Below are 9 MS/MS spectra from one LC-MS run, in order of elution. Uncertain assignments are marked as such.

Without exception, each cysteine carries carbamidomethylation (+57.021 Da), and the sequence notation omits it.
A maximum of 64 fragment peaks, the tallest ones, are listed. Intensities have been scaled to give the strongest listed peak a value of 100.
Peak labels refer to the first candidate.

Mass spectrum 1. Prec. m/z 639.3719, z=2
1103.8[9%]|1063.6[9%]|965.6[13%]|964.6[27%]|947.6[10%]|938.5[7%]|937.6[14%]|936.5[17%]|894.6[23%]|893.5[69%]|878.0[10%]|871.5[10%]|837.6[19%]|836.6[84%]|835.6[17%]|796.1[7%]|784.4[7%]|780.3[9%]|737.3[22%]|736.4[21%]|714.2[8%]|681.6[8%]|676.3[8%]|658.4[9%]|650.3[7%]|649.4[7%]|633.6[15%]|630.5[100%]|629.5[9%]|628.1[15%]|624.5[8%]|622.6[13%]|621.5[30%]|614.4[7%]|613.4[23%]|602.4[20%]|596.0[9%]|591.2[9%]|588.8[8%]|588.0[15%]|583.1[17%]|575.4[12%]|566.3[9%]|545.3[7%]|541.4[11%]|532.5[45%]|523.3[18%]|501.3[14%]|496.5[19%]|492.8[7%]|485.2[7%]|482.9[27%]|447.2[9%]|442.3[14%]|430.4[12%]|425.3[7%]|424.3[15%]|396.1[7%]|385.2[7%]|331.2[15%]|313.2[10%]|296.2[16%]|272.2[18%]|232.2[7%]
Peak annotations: {"331.2": "y3", "430.4": "y4", "501.3": "y5", "602.4": "y6", "836.6": "y8", "893.5": "y9", "964.6": "y10", "482.9": "y10²⁺", "1063.6": "y11", "532.5": "y11²⁺", "583.1": "y12²⁺", "385.2": "b4", "442.3": "b5", "676.3": "b7", "947.6": "b10", "1103.8": "b12", "313.2": "y3-H2O", "296.2": "b3-H2O", "424.3": "b5-H2O", "658.4": "b7-H2O", "630.5": "parent-H2O²⁺", "837.6": "y8 13C", "894.6": "y9 13C", "965.6": "y10 13C"}
Peptide candidates:
#1 LTVAGPHTAVGVR - 0.99
PTMs: none
Backbone bonds with an ion: 10 of 12
Stretches of unproven order: P6-H7, G11-V12

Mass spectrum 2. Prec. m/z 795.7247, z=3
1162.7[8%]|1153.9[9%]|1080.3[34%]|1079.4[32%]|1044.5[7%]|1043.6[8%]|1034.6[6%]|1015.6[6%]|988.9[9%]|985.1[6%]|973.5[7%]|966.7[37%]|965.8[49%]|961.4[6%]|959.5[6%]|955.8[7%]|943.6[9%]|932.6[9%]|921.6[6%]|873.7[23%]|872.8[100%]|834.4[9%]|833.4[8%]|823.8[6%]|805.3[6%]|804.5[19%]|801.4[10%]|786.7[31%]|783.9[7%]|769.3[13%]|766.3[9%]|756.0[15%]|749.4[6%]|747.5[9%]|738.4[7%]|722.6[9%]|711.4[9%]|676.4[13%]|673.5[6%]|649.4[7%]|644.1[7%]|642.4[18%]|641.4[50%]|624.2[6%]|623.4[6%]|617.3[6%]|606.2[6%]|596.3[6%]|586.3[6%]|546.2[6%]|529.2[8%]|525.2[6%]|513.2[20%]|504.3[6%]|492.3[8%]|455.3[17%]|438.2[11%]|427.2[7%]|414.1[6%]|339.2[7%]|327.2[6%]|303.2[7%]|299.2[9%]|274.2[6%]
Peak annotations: {"872.8": "y16²⁺", "965.8": "y17²⁺", "1015.6": "y18²⁺", "1079.4": "y20²⁺", "299.2": "b3", "455.3": "b5", "641.4": "b6", "738.4": "b7", "722.6": "y13-H2O²⁺", "339.2": "b4-NH3", "438.2": "b5-NH3", "642.4": "b6 13C"}
Peptide candidates:
#1 VQAGVWPADDNPLVN(deam)APHPACR - 0.25
#2 VQAGVWPADDNPLVNAPHPACR isolated at M+1 - 0.05
#3 VQAGVWPADDN(deam)PLVNAPHPACR - 0.05

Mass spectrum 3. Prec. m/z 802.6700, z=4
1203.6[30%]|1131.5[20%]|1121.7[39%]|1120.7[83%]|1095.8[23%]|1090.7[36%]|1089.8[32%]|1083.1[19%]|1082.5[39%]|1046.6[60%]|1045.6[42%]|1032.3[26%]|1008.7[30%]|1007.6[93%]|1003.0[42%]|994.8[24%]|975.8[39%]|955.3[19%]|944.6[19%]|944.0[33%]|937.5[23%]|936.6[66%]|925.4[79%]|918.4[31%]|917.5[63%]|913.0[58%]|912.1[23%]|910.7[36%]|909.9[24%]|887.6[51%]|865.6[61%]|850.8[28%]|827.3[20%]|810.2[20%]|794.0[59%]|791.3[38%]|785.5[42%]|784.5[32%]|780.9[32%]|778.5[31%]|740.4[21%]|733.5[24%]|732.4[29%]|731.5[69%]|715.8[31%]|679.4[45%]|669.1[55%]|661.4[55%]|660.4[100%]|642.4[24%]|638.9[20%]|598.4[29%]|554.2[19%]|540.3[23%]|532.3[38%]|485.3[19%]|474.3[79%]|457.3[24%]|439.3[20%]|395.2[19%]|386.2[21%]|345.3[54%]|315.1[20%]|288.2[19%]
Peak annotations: {"288.2": "y2", "345.3": "y3", "474.3": "y4", "660.4": "y5", "731.5": "y6", "917.5": "y8", "1045.6": "y9", "1203.6": "y11", "1032.3": "y31³⁺", "865.6": "b9", "1090.7": "b11", "810.2": "b17²⁺", "909.9": "b19²⁺", "1046.6": "b22²⁺", "1082.5": "b23²⁺", "955.3": "b29³⁺", "457.3": "y4-NH3", "642.4": "y5-H2O", "944.6": "b10-H2O", "661.4": "y5 13C", "732.4": "y6 13C", "918.4": "y8 13C"}
Peptide candidates:
#1 LTGTLGGHKPQGGSLLTTVN(deam)ASAQDAAWEGLR - 0.40
#2 LTGTLGGHKPQ(deam)GGSLLTTVNASAQDAAWEGLR - 0.25
#3 LTGTLGGHKPQGGSLLTTVNASAQDAAWEGLR isolated at M+1 - 0.15

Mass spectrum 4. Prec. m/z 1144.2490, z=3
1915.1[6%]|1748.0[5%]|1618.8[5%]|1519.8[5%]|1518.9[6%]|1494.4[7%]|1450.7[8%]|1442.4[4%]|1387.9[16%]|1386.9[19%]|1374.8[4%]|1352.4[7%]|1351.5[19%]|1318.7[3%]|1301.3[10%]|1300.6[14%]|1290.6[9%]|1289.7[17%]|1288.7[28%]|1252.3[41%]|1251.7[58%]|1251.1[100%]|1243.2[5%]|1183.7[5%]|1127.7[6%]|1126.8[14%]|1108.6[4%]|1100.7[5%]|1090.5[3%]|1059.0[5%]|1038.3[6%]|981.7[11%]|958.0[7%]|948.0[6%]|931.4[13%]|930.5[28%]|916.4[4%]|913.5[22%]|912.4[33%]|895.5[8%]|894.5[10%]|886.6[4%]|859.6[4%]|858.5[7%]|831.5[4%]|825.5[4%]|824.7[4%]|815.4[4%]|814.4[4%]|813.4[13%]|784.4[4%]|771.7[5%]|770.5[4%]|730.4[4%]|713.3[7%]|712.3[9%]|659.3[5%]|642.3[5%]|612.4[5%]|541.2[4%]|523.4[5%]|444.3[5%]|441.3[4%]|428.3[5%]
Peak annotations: {"858.5": "y7", "1183.7": "y10", "1251.1": "y21²⁺", "1300.6": "y22²⁺", "1386.9": "y24²⁺", "1450.7": "y25²⁺", "1494.4": "y26²⁺", "444.3": "b5", "659.3": "b7", "831.5": "b9", "930.5": "b10", "1374.8": "y12-NH3", "642.3": "b7-NH3", "813.4": "b9-H2O", "912.4": "b10-H2O", "712.3": "b8-H2O or y6-H2O", "1351.5": "y23²⁺ or b25²⁺", "859.6": "y7 13C", "913.5": "b10-H2O 13C", "931.4": "b10 13C"}
Peptide candidates:
#1 AEGADSQATVPQ(deam)TTQYVYQAHPLDKIEIISR - 0.30
#2 AEGADSQATVPQTTQ(deam)YVYQAHPLDKIEIISR - 0.30
#3 AEGADSQATVPQTTQYVYQ(deam)AHPLDKIEIISR - 0.25
Too few site-determining ions to place the modification firmly.

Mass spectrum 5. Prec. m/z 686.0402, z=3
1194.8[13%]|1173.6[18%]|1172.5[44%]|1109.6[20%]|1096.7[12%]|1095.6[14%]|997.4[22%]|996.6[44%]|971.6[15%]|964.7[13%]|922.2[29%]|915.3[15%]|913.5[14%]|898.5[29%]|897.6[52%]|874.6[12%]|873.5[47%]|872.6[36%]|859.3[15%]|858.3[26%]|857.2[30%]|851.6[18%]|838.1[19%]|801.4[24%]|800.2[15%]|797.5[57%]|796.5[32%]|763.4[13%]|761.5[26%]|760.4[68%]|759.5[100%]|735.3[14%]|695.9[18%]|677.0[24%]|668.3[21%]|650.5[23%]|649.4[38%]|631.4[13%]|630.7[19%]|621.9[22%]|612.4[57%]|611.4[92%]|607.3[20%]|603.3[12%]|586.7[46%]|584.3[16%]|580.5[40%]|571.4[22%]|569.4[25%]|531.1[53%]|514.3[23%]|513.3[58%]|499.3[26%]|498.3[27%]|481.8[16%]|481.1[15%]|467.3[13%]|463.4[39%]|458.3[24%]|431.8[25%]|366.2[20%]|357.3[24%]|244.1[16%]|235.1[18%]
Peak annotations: {"366.2": "y3", "463.4": "y4", "649.4": "y5", "796.5": "y6", "897.6": "y7", "996.6": "y8", "1095.6": "y9", "1194.8": "y10", "964.7": "y17²⁺", "357.3": "b3", "569.4": "b5", "763.4": "b7", "431.8": "b8²⁺", "481.1": "b9²⁺", "531.1": "b10²⁺", "580.5": "b11²⁺", "797.5": "b14²⁺", "571.4": "b11-H2O²⁺", "621.9": "b12-H2O²⁺", "898.5": "y7 13C", "997.4": "y8 13C", "1096.7": "y9 13C"}
Peptide candidates:
#1 KLDPDGHVVVVTFWPHPL - 0.99
PTMs: none
Backbone bonds with an ion: 12 of 17
Stretches of unproven order: L2-D3, P4-D5, G6-H7, H16-L18

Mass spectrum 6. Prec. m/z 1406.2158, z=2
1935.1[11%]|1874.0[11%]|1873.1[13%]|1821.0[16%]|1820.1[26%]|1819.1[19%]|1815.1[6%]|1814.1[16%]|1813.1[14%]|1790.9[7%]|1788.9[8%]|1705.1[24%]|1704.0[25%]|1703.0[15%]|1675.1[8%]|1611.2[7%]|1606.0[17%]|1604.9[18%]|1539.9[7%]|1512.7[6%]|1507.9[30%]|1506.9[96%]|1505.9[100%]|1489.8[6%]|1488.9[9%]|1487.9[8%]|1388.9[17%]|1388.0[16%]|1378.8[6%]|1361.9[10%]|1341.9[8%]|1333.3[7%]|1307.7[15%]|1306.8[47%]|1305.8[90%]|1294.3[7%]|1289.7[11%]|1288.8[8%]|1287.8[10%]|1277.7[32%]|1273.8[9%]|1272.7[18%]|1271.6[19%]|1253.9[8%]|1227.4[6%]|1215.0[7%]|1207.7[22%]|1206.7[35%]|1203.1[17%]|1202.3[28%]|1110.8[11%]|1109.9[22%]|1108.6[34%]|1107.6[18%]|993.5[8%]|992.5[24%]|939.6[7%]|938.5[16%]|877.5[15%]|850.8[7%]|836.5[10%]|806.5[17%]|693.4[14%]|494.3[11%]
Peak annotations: {"938.5": "y10", "1108.6": "y12", "1271.6": "y13", "1505.9": "y15", "1604.9": "y16", "1704.0": "y17", "1819.1": "y18", "494.3": "b5", "806.5": "b8", "877.5": "b9", "992.5": "b10", "1107.6": "b11", "1206.7": "b12", "1305.8": "b13", "1539.9": "b15", "1703.0": "b16", "1873.1": "b18", "1487.9": "y15-H2O", "1488.9": "y15-NH3", "1287.8": "b13-H2O", "693.4": "b7 or y7", "1253.9": "b25²⁺ or y13-H2O", "939.6": "y10 13C", "993.5": "b10 13C", "1207.7": "b12 13C", "1272.7": "y13 13C", "1306.8": "b13 13C", "1489.8": "y15-NH3 13C", "1506.9": "y15 13C", "1606.0": "y16 13C", "1705.1": "y17 13C", "1820.1": "y18 13C", "1874.0": "b18 13C"}
Peptide candidates:
#1 AADHVAQLADDVVPHYGISTGFGALASK isolated at M+1 - 0.90
PTMs: none
Backbone bonds with an ion: 10 of 27
Stretches of unproven order: A1-V5, A6-L8, P14-H15, G17-I18, S19-K28

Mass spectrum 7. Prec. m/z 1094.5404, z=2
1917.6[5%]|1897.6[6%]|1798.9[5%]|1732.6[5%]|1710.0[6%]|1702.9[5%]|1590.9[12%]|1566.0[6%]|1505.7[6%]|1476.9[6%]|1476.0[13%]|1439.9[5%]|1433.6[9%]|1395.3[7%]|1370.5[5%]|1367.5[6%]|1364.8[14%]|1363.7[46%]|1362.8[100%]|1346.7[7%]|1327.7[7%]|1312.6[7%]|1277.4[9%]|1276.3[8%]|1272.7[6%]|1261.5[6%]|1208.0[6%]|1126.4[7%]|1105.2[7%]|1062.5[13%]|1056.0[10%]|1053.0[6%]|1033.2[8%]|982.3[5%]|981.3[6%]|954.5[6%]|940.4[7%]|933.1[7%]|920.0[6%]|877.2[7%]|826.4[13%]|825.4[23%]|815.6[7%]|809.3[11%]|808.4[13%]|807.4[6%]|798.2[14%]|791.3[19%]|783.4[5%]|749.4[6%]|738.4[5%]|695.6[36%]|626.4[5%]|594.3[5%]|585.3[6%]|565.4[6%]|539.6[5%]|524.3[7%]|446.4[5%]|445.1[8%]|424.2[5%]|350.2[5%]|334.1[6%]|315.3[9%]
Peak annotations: {"315.3": "y3", "749.4": "y7", "1362.8": "y13", "1476.0": "y14", "738.4": "y14²⁺", "1702.9": "y16", "1439.9": "b14", "445.1": "y4-NH3", "695.6": "b7-H2O", "808.4": "b8-H2O", "1710.0": "b17-NH3", "1363.7": "y13 13C", "1476.9": "y14 13C"}
Peptide candidates:
#1 AGLN(deam)EINLPEMQAGSSIM(ox)PAK - 0.35
#2 AGLNEIN(deam)LPEMQAGSSIM(ox)PAK - 0.30
#3 AGLNEINLPEMQ(deam)AGSSIM(ox)PAK - 0.10
Too few site-determining ions to place the modification firmly.

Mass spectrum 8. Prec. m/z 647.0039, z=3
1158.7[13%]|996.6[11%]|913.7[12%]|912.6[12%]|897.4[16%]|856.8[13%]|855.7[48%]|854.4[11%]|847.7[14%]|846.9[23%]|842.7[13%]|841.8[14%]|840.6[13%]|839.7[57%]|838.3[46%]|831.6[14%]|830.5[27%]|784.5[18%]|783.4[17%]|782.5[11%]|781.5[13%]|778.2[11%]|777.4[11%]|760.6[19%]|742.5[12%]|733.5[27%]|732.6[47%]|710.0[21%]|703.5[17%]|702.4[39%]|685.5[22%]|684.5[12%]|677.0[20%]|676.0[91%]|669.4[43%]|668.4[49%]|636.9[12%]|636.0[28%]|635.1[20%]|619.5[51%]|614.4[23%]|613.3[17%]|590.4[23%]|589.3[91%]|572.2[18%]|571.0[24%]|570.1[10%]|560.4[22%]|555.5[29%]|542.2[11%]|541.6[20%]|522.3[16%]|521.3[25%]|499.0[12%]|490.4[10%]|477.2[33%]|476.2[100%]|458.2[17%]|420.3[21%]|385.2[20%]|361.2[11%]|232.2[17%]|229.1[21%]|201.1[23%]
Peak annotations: {"232.2": "y2", "361.2": "y3", "476.2": "y4", "589.3": "y5", "702.4": "y6", "830.5": "y7", "996.6": "b9", "499.0": "b9²⁺", "555.5": "b10²⁺", "619.5": "b11²⁺", "676.0": "b12²⁺", "732.6": "b13²⁺", "854.4": "b15²⁺", "458.2": "y4-H2O", "684.5": "y6-H2O", "685.5": "y6-NH3", "477.2": "y4 13C", "590.4": "y5 13C", "831.6": "y7 13C"}
Peptide candidates:
#1 AHPDIFN(deam)SLLQILDEGR - 0.90
PTMs: deamidation on N7
Backbone bonds with an ion: 7 of 16
Stretches of unproven order: A1-L9, G16-R17

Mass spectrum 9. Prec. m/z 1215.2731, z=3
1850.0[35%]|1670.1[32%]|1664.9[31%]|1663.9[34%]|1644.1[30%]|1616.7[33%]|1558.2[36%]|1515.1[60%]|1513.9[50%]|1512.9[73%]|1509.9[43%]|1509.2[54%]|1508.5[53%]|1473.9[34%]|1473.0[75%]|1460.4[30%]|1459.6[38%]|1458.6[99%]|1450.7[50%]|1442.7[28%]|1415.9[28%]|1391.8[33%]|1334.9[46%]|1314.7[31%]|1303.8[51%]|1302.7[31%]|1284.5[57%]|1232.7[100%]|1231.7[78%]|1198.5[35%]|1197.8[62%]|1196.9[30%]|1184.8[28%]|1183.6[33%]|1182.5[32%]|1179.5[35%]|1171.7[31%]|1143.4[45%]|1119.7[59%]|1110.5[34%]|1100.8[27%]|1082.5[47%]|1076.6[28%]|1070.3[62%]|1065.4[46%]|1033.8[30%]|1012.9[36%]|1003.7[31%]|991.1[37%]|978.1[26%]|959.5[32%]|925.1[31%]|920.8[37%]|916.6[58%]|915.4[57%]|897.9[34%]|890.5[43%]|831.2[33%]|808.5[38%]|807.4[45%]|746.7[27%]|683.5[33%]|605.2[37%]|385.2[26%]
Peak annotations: {"890.5": "y10", "1231.7": "y13", "1302.7": "y14", "1415.9": "y15", "1512.9": "y16", "1012.9": "y21²⁺", "1391.8": "y28²⁺", "1509.2": "y30²⁺", "1558.2": "y31²⁺", "1182.5": "y35³⁺", "1076.6": "b10", "925.1": "b17²⁺", "1171.7": "b22²⁺", "1508.5": "b29²⁺", "1442.7": "b27-NH3²⁺ or b27-H2O²⁺", "1513.9": "y16 13C"}
Peptide candidates:
#1 VTVNDVAYDVDVDVDKTPN(deam)APLAPIMFGGGSGPALK - 0.25
#2 VTVN(deam)DVAYDVDVDVDKTPNAPLAPIMFGGGSGPALK - 0.05
#3 VTVNDVAYDVDVDVDKTPNAPLAPIMFGGGSGPALK isolated at M+1 - 0.05

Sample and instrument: The origin of the sample is Cutibacterium granulosum DSM 20700. The digesting enzyme was trypsin. The fragmentation method was CID, and the measurements were made on Orbitrap Fusion Lumos. Fragments were measured at unit resolution, so match them within 0.5 m/z.